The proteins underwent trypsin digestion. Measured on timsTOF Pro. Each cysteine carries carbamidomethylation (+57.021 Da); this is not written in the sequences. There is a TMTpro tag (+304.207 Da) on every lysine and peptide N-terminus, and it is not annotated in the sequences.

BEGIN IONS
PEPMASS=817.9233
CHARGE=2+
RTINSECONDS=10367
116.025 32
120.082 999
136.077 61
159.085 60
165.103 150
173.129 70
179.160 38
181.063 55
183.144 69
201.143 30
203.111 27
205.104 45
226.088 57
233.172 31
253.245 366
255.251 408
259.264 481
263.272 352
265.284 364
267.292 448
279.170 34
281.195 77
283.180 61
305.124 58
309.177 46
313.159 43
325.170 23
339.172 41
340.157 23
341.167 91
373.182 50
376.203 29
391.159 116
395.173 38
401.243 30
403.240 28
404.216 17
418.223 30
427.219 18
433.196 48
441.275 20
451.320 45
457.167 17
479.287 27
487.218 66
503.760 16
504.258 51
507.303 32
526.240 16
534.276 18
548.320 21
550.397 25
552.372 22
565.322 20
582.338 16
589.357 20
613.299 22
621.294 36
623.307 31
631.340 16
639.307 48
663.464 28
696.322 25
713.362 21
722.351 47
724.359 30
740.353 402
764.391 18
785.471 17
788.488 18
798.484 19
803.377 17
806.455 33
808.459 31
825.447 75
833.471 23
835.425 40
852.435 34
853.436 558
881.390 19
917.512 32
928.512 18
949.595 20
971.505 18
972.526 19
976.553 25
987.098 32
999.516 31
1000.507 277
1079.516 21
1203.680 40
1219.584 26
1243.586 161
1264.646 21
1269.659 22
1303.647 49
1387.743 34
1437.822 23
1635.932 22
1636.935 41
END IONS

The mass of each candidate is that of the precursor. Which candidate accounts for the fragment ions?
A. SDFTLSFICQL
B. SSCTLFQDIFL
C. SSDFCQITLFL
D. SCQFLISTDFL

(B)
b and y ions that find a matching peak: 1 for A, 6 for B, 3 for C and 3 for D.

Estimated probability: 0.99
Peaks accounted for: 279.170 y2, 639.307 b3, 740.353 b4, 853.436 b5, 1000.507 b6, 1243.586 b8, 764.391 y6-H2O, 621.294 b3-H2O, 722.351 b4-H2O, 835.425 b5-H2O, 825.447 a5, 391.159 int FQD, 120.082 Imm-F